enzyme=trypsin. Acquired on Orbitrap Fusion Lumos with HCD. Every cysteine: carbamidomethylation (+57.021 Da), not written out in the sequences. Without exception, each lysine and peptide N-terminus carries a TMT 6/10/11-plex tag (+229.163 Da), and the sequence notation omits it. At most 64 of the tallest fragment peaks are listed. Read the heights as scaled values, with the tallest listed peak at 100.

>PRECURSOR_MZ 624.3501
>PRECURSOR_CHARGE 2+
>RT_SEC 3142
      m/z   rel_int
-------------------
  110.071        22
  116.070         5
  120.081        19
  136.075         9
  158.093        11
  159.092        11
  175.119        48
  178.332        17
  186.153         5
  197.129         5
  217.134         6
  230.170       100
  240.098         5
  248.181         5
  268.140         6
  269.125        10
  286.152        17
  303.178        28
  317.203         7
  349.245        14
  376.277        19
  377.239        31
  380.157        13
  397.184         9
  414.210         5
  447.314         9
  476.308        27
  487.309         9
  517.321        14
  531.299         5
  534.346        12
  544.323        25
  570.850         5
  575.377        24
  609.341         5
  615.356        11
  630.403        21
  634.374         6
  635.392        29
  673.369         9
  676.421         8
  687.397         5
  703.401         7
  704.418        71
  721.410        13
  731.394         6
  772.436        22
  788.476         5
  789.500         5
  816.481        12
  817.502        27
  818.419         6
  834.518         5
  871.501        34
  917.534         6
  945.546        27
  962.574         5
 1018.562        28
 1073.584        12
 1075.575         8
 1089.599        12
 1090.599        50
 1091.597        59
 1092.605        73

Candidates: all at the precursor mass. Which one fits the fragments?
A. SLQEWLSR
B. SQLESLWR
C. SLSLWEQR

SLSLWEQR, labeled C. For the b and y ions, the match counts are 5 for A, 4 for B and 8 for C.

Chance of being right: 99%
Interpreted peaks:
mz,ion
158.093,y1-17
159.092,imm. W
175.119,y1
230.170,whole tag
286.152,y2-17
303.178,y2
317.203,b1
414.210,y3-18
517.321,b3
630.403,b4
816.481,b5
818.419,y6
1073.584,b7
Likely also present: FVVELQQR [z=2] - b2 476.308, y4 544.323, b3 575.377, b4 704.418, y6 772.436, b5 817.502, y7 871.501